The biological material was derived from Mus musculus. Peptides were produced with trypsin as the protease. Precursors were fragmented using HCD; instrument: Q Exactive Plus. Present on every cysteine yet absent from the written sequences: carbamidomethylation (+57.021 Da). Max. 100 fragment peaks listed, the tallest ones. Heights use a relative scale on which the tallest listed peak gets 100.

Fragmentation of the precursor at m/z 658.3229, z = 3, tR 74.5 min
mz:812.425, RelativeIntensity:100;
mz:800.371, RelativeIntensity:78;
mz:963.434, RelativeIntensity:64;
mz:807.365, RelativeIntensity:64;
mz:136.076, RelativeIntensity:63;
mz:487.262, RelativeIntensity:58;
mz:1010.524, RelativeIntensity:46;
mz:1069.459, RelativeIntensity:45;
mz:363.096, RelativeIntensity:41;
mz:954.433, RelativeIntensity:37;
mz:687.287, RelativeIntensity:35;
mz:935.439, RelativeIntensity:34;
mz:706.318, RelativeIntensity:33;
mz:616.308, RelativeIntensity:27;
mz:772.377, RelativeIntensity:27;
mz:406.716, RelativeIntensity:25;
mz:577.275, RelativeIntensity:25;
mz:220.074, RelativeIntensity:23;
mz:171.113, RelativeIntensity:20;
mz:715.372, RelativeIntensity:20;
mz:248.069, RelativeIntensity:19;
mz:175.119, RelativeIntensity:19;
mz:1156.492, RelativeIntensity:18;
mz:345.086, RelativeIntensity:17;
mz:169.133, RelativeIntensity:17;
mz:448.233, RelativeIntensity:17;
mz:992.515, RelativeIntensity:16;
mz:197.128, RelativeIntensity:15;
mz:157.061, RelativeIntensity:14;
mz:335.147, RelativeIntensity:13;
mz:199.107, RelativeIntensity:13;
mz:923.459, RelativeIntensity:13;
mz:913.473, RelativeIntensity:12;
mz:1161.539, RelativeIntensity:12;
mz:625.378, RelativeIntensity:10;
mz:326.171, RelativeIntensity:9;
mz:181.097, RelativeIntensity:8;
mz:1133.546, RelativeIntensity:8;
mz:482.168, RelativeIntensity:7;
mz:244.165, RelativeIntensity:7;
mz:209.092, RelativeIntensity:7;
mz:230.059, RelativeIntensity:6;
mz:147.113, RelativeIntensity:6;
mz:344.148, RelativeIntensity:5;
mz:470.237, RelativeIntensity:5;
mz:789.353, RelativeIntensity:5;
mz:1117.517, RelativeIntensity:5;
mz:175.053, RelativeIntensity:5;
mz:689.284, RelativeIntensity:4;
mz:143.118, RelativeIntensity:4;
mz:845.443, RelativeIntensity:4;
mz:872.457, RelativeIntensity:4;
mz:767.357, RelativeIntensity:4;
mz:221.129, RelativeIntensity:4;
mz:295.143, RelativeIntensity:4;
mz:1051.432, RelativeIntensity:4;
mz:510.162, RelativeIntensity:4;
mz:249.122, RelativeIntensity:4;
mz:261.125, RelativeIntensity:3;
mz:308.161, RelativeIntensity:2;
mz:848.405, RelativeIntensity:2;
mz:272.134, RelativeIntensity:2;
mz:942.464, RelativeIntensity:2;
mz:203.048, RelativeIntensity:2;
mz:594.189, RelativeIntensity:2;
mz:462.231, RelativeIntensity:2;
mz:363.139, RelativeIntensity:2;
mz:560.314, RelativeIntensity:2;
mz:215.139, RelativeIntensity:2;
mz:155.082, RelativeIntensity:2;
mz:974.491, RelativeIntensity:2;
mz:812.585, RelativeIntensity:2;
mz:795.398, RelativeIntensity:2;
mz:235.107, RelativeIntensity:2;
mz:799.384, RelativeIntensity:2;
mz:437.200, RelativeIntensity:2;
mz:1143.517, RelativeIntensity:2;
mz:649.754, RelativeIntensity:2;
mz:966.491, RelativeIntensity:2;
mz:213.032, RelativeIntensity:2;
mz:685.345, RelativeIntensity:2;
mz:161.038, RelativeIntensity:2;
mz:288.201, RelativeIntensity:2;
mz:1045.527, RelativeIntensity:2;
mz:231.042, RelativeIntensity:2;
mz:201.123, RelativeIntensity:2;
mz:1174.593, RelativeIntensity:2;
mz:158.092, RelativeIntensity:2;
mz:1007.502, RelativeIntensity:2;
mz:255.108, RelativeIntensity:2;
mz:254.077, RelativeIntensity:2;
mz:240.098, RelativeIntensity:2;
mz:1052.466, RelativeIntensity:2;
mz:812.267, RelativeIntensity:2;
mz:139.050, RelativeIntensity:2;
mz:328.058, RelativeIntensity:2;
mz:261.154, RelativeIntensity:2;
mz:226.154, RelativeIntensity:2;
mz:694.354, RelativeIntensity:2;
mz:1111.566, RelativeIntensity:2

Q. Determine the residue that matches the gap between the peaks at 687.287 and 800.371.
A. Delta = 113.084; match: leucine or isoleucine (L/I) (residue mass 113.084).

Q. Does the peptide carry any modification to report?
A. Negative.

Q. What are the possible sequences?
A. DRPCSAIYPTPVEPSQR (confidence 99%)

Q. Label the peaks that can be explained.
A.
immonium Y 136.08
y(1)-NH3 158.09
int PV-CO 169.13
int PT-CO 171.11
y(1) 175.12
int PT-H2O 181.10
int PV 197.13
int PT 199.11
b(2)-NH3 255.11
int YP 261.13
b(2) 272.13
int PVE-H2O 308.16
int PVE 326.17
b(6)++ 344.15
y(7)++ 406.72
y(8)-H2O++ 448.23
y(4)-NH3 470.24
y(4) 487.26
y(5) 616.31
b(6) 687.29
y(6) 715.37
a(7) 772.38
y(7)-NH3 795.40
b(7) 800.37
y(7) 812.43
y(8) 913.47
a(8) 935.44
b(8) 963.43
y(9)-H2O 992.52
y(9) 1010.52
a(10) 1133.55
b(10)-H2O 1143.52
b(10) 1161.54
Probable co-eluting peptide: CSDFTEEICR (2+), giving b(2) 248.07, y(2) 335.15, b(3) 363.10, b(4) 510.16, y(4) 577.28, y(5) 706.32, y(6) 807.37, y(7) 954.43, y(8) 1069.46, y(9) 1156.49